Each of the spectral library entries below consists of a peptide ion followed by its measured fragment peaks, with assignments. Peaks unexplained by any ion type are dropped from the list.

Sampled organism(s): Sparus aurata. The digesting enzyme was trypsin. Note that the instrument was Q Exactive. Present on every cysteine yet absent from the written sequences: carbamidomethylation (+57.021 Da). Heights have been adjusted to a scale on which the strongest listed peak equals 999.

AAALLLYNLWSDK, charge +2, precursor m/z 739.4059
136.076 <266> "imm(Y)", 143.082 <496> "b2", 147.113 <140> "y1", 159.092 <128> "imm(W)", 185.129 <98> "internal-AL"
214.119 <999> "b3", 227.176 <91> "internal-LL", 256.165 <173> "internal-AAL", 278.114 <109> "internal-YN", 298.213 <121> "internal-ALL"
299.208 <282> "a4", 327.202 <471> "b4", 349.172 <347> "y3", 391.198 <262> "internal-LYN", 440.288 <211> "b5"
535.250 <578> "y4", 648.333 <112> "y5", 762.379 <166> "y6", 925.441 <504> "y7", 1038.527 <455> "y8"
1151.604 <339> "y9"
Confidence: very high, 99%

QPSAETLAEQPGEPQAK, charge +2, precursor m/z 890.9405
129.102 <119> "y1-H2O", 130.086 <72> "y1-NH3", 147.112 <183> "y1", 159.075 <76> "internal-SA", 201.086 <86> "internal-AE"
208.107 <98> "b2-H2O", 209.091 <129> "b2-NH3", 218.148 <137> "y2", 226.117 <153> "b2", 284.123 <85> "internal-PGE"
288.116 <67> "internal-SAE", 296.122 <183> "b3-NH3", 297.154 <86> "internal-PQA", 366.176 <90> "b4-H2O", 367.159 <249> "b4-NH3"
443.259 <999> "y4", 495.216 <100> "b5-H2O", 496.202 <160> "b5-NH3", 509.234 <88> "internal-PGEPQ", 597.248 <177> "b6-NH3"
710.333 <97> "b7-NH3", 726.375 <869> "y7", 781.372 <82> "b8-NH3", 836.421 <100> "y8-H2O", 837.408 <117> "y8-NH3"
854.431 <72> "y8", 881.928 <743> "parent-H2O++", 909.424 <111> "b9-H2O", 983.470 <181> "y9", 1037.485 <209> "b10-H2O"
1054.508 <422> "y10", 1167.596 <105> "y11", 1268.641 <185> "y12", 1320.608 <358> "b13-H2O"
Confidence: very high, 99%